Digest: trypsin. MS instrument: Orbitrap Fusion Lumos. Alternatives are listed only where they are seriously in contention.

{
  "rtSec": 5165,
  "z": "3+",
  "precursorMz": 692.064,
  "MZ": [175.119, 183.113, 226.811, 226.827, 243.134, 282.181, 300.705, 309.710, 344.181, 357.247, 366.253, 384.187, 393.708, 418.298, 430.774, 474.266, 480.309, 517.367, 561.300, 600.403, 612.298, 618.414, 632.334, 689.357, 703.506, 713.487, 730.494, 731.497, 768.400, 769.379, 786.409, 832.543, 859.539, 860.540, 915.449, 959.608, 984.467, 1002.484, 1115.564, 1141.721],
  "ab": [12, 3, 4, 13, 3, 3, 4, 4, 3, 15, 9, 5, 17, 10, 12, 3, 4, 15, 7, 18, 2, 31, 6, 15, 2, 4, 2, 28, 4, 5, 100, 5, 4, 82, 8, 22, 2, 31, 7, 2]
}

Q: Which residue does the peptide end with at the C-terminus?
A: Arginine, symbol R.

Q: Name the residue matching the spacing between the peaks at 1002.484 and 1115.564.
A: Observed difference: 113.080. Matching residue: leucine or isoleucine (L/I). Residue mass: 113.084.

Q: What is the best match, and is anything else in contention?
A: [TMTpro]-LVTLEVLSEPGASAIDR
ID confidence: firm, 99%

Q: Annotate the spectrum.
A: 175.119 = y1; 243.134 = int. LE; 344.181 = int. TLE; 384.187 = int. PGASA; 393.708 = y8²⁺; 418.298 = b1; 474.266 = y4; 517.367 = b2; 561.300 = y5; 600.403 = b3-H2O; 618.414 = b3; 632.334 = y6; 689.357 = y7; 703.506 = a4; 713.487 = b4-H2O; 731.497 = b4; 768.400 = y8-H2O; 769.379 = y8-NH3; 786.409 = y8; 832.543 = a5; 860.540 = b5; 915.449 = y9; 959.608 = b6; 984.467 = y10-H2O; 1002.484 = y10; 1115.564 = y11; 1141.721 = b8-H2O

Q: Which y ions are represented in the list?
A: y1, y4, y5, y6, y7, y8, y9, y10 and y11.

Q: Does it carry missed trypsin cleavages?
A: It has none.

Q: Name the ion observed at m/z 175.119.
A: m/z 175.119 corresponds to y1, i.e. the last residue (R), charge 1+.

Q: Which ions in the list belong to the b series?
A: b1, b2, b3, b4, b5 and b6.